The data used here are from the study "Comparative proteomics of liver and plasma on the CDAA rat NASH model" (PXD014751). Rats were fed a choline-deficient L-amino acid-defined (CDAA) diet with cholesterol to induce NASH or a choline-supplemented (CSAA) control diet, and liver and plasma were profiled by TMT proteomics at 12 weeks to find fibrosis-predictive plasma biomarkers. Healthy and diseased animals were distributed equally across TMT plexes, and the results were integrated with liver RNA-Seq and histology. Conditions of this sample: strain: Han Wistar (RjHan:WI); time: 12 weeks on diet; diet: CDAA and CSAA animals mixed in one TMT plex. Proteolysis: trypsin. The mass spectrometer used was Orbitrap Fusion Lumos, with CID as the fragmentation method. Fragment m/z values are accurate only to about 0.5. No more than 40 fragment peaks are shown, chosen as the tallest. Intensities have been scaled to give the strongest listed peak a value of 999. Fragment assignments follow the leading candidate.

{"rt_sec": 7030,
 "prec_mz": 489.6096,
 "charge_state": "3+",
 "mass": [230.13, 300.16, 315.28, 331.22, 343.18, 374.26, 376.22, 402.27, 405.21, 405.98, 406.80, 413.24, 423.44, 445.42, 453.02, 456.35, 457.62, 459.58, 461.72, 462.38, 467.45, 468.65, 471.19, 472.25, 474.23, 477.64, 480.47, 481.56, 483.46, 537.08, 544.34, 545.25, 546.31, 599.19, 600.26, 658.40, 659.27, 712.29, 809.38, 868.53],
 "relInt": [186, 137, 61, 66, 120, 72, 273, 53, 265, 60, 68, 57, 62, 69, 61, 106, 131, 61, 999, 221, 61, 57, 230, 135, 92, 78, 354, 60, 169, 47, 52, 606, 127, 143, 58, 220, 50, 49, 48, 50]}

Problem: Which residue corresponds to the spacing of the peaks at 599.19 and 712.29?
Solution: Gap: 113.10 | Match: leucine or isoleucine (L/I) | Residue mass: 113.08

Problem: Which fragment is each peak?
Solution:
599.19  y5
300.16  y5 2+
712.29  y6 +L
809.38  y7 +P
405.21  y7 2+
461.72  y8 2+ +I
343.18  b1 +[TMT6plex]-L
545.25  b3 +SD
658.40  b4 +I
868.53  b6 +PL
315.28  a1
402.27  a2
546.31  b3 isotope
600.26  y5 isotope
659.27  b4 isotope

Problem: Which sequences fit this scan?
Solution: [TMT6plex]-LSDIPLHDATR
ID confidence: 0.90
Close rivals: [TMT6plex]-LSDIPIHDATR 0.05
The sequence fits with Ile and with Leu.

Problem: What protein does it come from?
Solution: Guanylate cyclase soluble subunit beta-1 (Gucy1b1, P20595), residues 340 to 350 (other genes whose proteins hold it: 2).

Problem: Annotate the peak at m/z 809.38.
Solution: Peak at m/z 809.38, assigned y7: the last 7 residues (PLHDATR), charge 1+.